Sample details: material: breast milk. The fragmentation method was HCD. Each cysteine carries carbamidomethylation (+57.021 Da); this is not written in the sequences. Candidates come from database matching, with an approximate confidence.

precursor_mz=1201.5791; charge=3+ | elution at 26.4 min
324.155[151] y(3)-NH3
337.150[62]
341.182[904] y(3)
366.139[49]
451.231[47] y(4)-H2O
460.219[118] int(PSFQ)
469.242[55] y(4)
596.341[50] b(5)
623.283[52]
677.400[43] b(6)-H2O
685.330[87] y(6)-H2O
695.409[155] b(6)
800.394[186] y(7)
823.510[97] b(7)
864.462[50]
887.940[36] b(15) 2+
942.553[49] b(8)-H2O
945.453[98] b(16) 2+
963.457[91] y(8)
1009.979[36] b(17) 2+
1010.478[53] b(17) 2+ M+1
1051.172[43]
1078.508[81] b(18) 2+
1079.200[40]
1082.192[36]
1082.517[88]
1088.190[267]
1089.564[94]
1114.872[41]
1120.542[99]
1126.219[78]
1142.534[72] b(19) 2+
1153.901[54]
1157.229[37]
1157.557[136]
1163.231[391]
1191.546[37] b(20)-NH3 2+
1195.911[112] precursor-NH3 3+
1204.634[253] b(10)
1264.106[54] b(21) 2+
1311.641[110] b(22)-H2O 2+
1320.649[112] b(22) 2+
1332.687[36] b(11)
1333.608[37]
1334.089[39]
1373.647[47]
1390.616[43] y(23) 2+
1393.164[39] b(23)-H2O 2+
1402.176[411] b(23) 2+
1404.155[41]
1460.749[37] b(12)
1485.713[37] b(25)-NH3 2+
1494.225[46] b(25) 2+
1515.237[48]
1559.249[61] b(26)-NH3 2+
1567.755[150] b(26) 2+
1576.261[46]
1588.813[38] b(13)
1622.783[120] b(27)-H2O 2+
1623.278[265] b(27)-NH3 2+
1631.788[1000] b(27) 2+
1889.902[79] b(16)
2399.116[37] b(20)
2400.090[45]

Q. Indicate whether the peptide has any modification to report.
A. Yes, the peptide is modified: cyclisation to pyroglutamate on the N-terminus.

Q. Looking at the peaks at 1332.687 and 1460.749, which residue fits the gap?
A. Spacing 128.062 -> glutamine (Q), residue mass 128.059.

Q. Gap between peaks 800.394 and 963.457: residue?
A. Delta = 163.063; match: tyrosine (Y) (residue mass 163.063).

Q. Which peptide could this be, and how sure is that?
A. (pyro)-QKVEKVKHEDQQQGEDEHQDKIYPSFQPQP [confident, 99%]

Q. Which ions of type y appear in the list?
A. y3, y4, y7, y8 and y23.

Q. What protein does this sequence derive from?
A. Beta-casein (CSN2, P05814), residues 34 to 63.

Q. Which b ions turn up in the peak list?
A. b5, b6, b7, b10, b11, b12, b13, b15, b16, b17, b18, b19, b20, b21, b22, b23, b25, b26 and b27.